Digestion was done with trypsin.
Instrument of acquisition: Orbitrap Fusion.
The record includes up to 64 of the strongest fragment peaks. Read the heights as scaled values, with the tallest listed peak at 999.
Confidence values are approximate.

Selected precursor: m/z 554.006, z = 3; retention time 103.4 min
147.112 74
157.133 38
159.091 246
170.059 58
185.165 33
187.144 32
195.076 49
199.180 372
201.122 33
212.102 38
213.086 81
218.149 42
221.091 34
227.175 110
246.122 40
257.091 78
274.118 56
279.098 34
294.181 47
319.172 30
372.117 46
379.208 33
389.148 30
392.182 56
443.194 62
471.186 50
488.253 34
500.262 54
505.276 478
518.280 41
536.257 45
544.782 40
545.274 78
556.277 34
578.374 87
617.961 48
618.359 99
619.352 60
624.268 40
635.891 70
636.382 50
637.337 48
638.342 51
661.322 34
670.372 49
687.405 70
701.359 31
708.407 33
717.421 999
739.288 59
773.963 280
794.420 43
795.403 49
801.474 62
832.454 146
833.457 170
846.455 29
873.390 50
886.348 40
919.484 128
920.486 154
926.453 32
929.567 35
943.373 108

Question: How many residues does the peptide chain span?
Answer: It has 14 residues.

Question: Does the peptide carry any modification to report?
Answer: No modifications to list.

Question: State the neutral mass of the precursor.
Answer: By the relation M = (m/z − 1.00728) × 3, M is 1658.996 Da.

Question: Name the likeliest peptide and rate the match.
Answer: {"IIYDLLKDKLNIAK": 0.99}

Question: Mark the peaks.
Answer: 717.421 -> y12^2+, 199.180 -> a2, 773.963 -> y13^2+, 227.175 -> b2, 578.374 -> y10^2+, 147.112 -> y1, 635.891 -> y11^2+, 801.474 -> y7, 392.182 -> internal IYD, 218.149 -> y2, 929.567 -> y8, 279.098 -> internal YD, 201.122 -> y2-NH3, 708.407 -> y12-H2O^2+

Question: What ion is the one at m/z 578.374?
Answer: That peak, m/z 578.374, is y10^2+: the last 10 residues (LLKDKLNIAK), charge 2+.